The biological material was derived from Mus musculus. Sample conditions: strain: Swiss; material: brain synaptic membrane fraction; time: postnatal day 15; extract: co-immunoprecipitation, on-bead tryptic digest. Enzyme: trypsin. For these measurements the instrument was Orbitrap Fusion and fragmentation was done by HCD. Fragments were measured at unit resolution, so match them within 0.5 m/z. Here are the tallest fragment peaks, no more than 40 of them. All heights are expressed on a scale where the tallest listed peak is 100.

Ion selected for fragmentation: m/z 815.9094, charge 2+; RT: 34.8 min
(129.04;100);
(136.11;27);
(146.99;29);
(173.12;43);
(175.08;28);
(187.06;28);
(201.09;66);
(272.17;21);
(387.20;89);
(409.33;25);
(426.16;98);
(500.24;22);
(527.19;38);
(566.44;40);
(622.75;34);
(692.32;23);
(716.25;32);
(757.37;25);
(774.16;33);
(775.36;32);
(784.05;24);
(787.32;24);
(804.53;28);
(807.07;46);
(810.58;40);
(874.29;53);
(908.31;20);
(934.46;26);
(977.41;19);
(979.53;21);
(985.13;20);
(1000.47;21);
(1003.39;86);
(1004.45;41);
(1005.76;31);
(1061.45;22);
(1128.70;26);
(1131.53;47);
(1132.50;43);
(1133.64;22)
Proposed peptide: SLADIKESMETPPGR
How sure: firm, 99%
Also possible: none
PTMs: none | Elemental formula: C68H115N19O25S | Calculated mass: 1629.8032 Da | Explained intensity: 56% | Cleavages seen: 10 of 14 | Species: Mus musculus
Ions assigned: 173.12 a2; 175.08 y1; 201.09 b2; 272.17 b3; 387.20 b4; 426.16 y4; 500.24 b5; 527.19 y5; 566.44 y10(2+); 622.75 y11(2+); 716.25 y13(2+); 757.37 b7; 787.32 y7; 807.07 p-18(2+); 874.29 y8; 1003.39 y9; 1004.45 y9 M+1; 1131.53 y10